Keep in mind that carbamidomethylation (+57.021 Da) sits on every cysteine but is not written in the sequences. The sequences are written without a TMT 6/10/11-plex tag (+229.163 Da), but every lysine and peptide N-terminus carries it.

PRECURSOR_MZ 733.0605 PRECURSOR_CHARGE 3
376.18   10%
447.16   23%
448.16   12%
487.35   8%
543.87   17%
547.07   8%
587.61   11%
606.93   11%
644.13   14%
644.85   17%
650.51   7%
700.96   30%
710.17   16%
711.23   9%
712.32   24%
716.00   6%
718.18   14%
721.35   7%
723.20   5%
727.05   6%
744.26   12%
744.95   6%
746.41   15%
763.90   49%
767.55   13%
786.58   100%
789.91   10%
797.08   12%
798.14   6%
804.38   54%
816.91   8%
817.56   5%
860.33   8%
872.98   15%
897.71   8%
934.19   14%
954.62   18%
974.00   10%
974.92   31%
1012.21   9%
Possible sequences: {"SGEPFIILSGGLSYDTVGR": "90%"}
Error: -1.5 ppm; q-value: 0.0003; Species: Mus musculus; Residues whose order the peaks leave open: S1-I6, I7-S9, D15-T16, V17-G18
Labelled peaks: {"y5": 547.07, "y6": 710.17, "y7": 797.08, "b6": 860.33, "b9++": 587.61, "b11++": 644.13, "b12++": 700.96, "b13++": 744.26, "b16++": 934.19, "b18++": 1012.21, "b10-H2O++": 606.93, "b14-H2O++": 816.91, "precursor-H2O+++": 727.05, "y6 M+1": 711.23, "y7 M+1": 798.14}

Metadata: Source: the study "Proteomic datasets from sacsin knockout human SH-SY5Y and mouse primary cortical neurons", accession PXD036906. The biological source of the sample is Mus musculus. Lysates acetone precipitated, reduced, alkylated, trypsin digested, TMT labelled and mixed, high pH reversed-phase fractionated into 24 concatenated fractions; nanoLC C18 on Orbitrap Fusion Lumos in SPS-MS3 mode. Proteins were subjected to digestion with trypsin. Fragmentation technique: CID. The fragment scans are low resolution (about ±0.5 m/z).